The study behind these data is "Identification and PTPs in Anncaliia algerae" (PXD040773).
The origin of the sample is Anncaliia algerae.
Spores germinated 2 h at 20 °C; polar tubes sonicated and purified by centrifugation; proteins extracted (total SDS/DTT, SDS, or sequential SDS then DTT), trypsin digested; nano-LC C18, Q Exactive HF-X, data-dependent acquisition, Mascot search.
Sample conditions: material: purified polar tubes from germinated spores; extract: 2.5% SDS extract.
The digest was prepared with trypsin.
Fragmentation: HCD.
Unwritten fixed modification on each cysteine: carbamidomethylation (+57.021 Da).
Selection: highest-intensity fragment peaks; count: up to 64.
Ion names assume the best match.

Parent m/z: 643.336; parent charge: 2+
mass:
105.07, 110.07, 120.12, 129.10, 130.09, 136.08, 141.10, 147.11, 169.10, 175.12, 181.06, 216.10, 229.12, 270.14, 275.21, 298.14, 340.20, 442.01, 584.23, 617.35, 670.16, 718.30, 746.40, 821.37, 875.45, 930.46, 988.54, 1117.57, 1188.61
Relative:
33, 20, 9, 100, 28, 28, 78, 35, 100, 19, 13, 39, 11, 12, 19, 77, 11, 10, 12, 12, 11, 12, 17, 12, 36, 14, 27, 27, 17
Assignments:
147.11: y1 +K
275.21: y2 +K
617.35: y5 +ENV
746.40: y6 +E
875.45: y7 +E
988.54: y8 +I
1117.57: y9 +E
1188.61: y10 +A
169.10: b2 +PA
298.14: b3 +E
129.10: y1-18
130.09: y1-17
141.10: a2
270.14: a3
Peptide: PAEIEEENVKK
Conf.: 99%
Modifications: none
Theoretical neutral mass: 1284.6561 Da
Matched intensity: 70%
Cleavages seen: 8 of 10
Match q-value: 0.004
Specificity: one end was not made by the enzyme